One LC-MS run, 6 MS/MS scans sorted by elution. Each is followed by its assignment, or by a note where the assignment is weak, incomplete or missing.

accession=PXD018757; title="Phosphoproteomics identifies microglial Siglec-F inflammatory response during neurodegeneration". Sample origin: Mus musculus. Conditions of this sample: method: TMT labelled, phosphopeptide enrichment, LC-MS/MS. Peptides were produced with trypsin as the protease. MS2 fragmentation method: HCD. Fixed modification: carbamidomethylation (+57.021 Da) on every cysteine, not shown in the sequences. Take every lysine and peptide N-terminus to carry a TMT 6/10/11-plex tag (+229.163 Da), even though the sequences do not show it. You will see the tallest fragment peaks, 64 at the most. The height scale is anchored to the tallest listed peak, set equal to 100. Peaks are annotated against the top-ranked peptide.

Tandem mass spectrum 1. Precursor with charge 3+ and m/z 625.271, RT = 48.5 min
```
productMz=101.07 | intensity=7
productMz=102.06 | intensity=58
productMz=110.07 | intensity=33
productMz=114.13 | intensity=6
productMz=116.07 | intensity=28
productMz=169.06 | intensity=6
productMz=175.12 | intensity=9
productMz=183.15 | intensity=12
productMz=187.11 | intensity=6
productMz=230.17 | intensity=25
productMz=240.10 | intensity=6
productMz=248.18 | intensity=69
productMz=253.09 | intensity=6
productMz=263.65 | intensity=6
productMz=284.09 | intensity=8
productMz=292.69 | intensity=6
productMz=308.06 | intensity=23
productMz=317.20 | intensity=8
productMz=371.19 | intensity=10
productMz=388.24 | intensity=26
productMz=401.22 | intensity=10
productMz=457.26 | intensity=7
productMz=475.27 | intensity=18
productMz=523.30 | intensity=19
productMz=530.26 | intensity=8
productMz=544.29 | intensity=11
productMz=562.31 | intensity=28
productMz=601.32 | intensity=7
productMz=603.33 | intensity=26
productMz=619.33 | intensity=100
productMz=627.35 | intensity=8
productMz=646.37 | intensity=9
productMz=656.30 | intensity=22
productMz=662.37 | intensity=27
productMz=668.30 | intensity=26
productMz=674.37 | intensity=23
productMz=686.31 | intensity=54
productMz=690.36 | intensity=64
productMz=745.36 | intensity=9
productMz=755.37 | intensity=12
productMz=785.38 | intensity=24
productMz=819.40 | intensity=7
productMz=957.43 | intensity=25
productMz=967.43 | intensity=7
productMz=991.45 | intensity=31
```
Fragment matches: imm. E at 102.06 | y1 at 116.07 | internal VS at 187.11 | whole tag at 230.17 | b1 at 317.20 | b2 at 388.24 | y3 at 401.22 | b3-H2O at 457.26 | b3 at 475.27 | y4 at 530.26 | b4-H2O at 544.29 | b4 at 562.31 | b5-H2O at 601.32 | b5 at 619.33 | a6 at 662.37 | y6-H3PO4 at 686.31 | b6 at 690.36 | y7-H3PO4 at 785.38 | b7 at 819.40 | y9-H3PO4 at 957.43 | b9 at 991.45
ID: SASSGAEGDVSS[Phospho]EREP (prob. 0.70); SASSGAEGDVS[Phospho]SEREP (prob. 0.30)

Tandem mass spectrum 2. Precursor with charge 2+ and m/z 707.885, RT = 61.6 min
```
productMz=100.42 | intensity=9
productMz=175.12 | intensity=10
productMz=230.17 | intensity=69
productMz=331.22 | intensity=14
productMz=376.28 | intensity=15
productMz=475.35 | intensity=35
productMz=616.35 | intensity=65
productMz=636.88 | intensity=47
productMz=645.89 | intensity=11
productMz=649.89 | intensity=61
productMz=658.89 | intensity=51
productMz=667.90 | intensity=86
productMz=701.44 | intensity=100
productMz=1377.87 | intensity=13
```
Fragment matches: whole tag at 230.17 | b1 at 331.22 | y1 at 376.28 | y2 at 475.35 | b4-H3PO4 at 616.35 | prec-H3PO4++ at 658.89 | y4 at 701.44
ID: TTTT[Phospho]PEVK (prob. 0.65); TTT[Phospho]TPEVK (prob. 0.15); TT[Phospho]TTPEVK (prob. 0.15)

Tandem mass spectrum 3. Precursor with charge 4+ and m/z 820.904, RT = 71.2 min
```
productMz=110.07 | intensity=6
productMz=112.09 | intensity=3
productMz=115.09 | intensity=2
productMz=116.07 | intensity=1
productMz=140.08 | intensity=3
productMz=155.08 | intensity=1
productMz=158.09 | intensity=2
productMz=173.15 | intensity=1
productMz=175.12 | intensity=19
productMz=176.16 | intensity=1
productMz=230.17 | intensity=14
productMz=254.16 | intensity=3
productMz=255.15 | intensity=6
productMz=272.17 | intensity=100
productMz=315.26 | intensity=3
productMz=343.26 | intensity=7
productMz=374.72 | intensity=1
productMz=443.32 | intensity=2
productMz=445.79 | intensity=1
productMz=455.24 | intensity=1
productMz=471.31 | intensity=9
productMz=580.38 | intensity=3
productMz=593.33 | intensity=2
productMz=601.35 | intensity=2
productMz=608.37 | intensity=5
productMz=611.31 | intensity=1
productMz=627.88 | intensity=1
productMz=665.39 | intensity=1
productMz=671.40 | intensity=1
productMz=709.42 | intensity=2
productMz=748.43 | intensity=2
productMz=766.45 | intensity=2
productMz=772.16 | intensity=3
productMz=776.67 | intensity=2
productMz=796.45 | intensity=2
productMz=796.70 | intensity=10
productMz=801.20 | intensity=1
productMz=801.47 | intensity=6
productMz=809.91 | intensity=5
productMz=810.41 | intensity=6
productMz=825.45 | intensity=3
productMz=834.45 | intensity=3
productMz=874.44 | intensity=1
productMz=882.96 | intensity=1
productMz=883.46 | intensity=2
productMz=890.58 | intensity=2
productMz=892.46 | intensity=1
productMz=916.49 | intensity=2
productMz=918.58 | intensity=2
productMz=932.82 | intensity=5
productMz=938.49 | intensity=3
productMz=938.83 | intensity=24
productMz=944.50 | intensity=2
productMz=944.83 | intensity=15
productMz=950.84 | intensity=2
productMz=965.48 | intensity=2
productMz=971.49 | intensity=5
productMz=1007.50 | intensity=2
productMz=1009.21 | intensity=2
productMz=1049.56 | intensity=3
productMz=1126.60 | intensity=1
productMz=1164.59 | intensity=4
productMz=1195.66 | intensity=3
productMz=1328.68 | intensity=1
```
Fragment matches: imm. H at 110.07 | imm. R-NH3 at 112.09 | internal GP at 155.08 | y1-NH3 at 158.09 | y1 at 175.12 | whole tag at 230.17 | y2-H2O at 254.16 | y2-NH3 at 255.15 | y2 at 272.17 | a1 at 315.26 | b1 at 343.26 | b5-H2O++ at 374.72 | a2 at 443.32 | b2 at 471.31 | a3 at 580.38 | internal QKD at 601.35 | b3 at 608.37 | b10++ at 611.31 | b4 at 709.42 | b5-H2O at 748.43 | b5 at 766.45 | b14-H3PO4++ at 809.91 | b14-H3PO4++ isotope at 810.41 | b8 at 1049.56 | b9 at 1164.59
ID: LQHTGPADDGATRS[Phospho]PSIDS[Phospho]IQKDPR (prob. 0.45); LQHTGPADDGATRS[Phospho]PS[Phospho]IDSIQKDPR (prob. 0.35); LQHTGPADDGAT[Phospho]RSPSIDS[Phospho]IQKDPR (prob. 0.05); LQHTGPADDGAT[Phospho]RSPS[Phospho]IDSIQKDPR (prob. 0.05)

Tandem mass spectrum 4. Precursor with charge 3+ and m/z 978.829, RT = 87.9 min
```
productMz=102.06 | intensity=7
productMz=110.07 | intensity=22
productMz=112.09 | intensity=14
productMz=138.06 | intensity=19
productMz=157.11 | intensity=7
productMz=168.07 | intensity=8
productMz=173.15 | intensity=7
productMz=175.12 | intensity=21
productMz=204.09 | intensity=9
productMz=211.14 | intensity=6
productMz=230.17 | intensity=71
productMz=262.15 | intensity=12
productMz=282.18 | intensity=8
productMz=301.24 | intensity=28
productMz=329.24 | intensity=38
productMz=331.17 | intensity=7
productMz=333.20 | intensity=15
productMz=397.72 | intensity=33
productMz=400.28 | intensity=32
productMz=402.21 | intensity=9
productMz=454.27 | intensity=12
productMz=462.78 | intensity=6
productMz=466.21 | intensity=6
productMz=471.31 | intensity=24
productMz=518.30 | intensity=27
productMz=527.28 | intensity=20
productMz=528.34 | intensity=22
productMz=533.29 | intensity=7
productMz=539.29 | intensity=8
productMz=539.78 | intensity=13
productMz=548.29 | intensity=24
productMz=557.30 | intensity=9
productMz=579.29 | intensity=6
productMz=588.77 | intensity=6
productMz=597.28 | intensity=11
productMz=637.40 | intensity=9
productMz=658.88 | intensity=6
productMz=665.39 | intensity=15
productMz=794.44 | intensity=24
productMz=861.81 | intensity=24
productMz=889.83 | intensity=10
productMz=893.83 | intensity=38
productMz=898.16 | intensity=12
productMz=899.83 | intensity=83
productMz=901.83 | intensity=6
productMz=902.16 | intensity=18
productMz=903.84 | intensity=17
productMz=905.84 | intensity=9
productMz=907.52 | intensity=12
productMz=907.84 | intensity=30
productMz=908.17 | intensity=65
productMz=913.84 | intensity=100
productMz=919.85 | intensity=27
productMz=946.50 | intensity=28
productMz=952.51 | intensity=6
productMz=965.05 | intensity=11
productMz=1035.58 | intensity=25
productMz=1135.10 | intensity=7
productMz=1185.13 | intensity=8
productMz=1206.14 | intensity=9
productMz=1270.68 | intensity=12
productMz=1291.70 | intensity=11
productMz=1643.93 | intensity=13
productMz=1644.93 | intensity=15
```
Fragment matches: imm. E at 102.06 | imm. H at 110.07 | imm. R-NH3 at 112.09 | y1-H2O at 157.11 | y1 at 175.12 | whole tag at 230.17 | y2 at 262.15 | internal PLA at 282.18 | a1 at 301.24 | b1 at 329.24 | y3-H3PO4 at 331.17 | b5++ at 333.20 | b6++ at 397.72 | b2 at 400.28 | y4-H3PO4 at 402.21 | b7++ at 454.27 | b3 at 471.31 | b8++ at 518.30 | b4 at 528.34 | y10-H3PO4++ at 597.28 | a5 at 637.40 | b11++ at 658.88 | b5 at 665.39 | b6 at 794.44 | b7 at 907.52 | b8 at 1035.58 | b14 at 1643.93 | b14 isotope at 1644.93
ID: VAAGHELQPLAIVDQRPS[Phospho]SRAS[Phospho]SR (prob. 0.40); VAAGHELQPLAIVDQRPSS[Phospho]RAS[Phospho]SR (prob. 0.40); VAAGHELQPLAIVDQRPS[Phospho]SRASS[Phospho]R (prob. 0.05); VAAGHELQPLAIVDQRPSS[Phospho]RASS[Phospho]R (prob. 0.05)

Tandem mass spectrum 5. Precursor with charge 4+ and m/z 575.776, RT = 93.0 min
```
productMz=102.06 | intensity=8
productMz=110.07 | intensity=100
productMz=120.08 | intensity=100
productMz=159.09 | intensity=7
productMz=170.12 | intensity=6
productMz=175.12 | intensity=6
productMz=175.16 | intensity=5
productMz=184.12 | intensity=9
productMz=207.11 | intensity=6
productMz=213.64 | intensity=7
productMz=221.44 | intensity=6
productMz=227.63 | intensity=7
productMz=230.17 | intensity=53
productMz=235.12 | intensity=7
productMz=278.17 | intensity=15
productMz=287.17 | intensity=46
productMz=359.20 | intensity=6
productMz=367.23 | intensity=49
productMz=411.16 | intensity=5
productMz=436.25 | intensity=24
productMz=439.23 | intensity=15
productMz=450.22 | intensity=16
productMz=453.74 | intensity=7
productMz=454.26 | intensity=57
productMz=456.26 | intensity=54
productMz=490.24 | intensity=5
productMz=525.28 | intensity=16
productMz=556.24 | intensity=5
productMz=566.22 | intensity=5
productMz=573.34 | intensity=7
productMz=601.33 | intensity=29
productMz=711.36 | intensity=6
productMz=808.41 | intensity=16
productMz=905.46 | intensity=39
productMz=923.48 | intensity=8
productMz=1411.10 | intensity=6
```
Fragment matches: imm. E at 102.06 | imm. H at 110.07 | imm. F at 120.08 | imm. W at 159.09 | y1 at 175.12 | b1++ at 184.12 | b2++ at 227.63 | whole tag at 230.17 | internal HP at 235.12 | y3 at 359.20 | b1 at 367.23 | b2-H2O at 436.25 | y4-NH3 at 439.23 | b2 at 454.26 | y4 at 456.26 | y5-H3PO4 at 525.28 | a3 at 573.34 | b3 at 601.33 | y6-H3PO4 at 711.36 | y7-H3PO4 at 808.41 | y8-H3PO4 at 905.46
ID: HSFLESETHPPWS[Phospho]PPSR (prob. 0.99)

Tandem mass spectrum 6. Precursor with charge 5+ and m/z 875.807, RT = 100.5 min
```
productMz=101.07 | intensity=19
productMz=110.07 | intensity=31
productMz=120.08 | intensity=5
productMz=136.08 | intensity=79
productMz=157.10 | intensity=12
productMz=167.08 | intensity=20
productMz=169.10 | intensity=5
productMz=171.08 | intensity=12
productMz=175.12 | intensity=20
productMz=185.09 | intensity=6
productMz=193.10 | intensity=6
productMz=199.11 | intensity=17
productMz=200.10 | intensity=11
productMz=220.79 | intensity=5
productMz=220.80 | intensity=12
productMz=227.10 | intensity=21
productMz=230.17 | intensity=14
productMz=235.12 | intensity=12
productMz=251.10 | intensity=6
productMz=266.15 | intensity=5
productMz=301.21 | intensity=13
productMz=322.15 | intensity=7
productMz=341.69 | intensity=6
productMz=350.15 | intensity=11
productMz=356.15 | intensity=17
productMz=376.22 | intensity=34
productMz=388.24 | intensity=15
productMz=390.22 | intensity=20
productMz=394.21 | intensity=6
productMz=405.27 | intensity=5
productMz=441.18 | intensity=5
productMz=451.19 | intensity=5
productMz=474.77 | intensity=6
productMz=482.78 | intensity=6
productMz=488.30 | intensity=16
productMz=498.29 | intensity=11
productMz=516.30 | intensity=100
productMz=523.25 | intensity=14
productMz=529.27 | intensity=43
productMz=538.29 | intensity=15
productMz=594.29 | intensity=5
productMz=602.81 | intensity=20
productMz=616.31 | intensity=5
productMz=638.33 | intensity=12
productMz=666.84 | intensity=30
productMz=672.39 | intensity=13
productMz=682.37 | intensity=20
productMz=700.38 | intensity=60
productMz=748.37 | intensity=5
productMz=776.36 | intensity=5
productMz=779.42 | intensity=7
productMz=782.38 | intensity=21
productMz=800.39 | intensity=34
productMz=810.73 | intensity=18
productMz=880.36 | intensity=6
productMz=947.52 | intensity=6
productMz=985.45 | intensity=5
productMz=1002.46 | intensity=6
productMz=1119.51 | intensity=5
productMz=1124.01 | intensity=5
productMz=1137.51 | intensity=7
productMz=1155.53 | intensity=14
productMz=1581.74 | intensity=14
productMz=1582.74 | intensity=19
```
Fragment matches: imm. Q at 101.07 | imm. H at 110.07 | imm. Y at 136.08 | internal PS-CO at 157.10 | internal PS-H2O at 167.08 | internal PA at 169.10 | y1 at 175.12 | internal PS at 185.09 | internal TP at 199.11 | internal AQ at 200.10 | internal PE at 227.10 | whole tag at 230.17 | internal HP at 235.12 | internal YS at 251.10 | internal PPA at 266.15 | b1 at 301.21 | internal HPS at 322.15 | internal PDH at 350.15 | internal PEE at 356.15 | b2 at 388.24 | internal PPAQ at 394.21 | internal TPDH at 451.19 | a3 at 488.30 | b3-H2O at 498.29 | b3 at 516.30 | internal PPAQE at 523.25 | y4 at 529.27 | internal PPAQEA at 594.29 | y5 at 616.31 | b5-H3PO4 at 682.37 | b6-H3PO4 at 779.42 | y7-H2O at 782.38 | y7 at 800.39 | b8-H3PO4 at 947.52 | y10-H2O at 1137.51 | y10 at 1155.53 | y14 at 1581.74 | y14 isotope at 1582.74
ID: ASQPS[Phospho]PPAQEAGYSTLAQSYTPDHPSELPEEPSSPQER (prob. 0.90)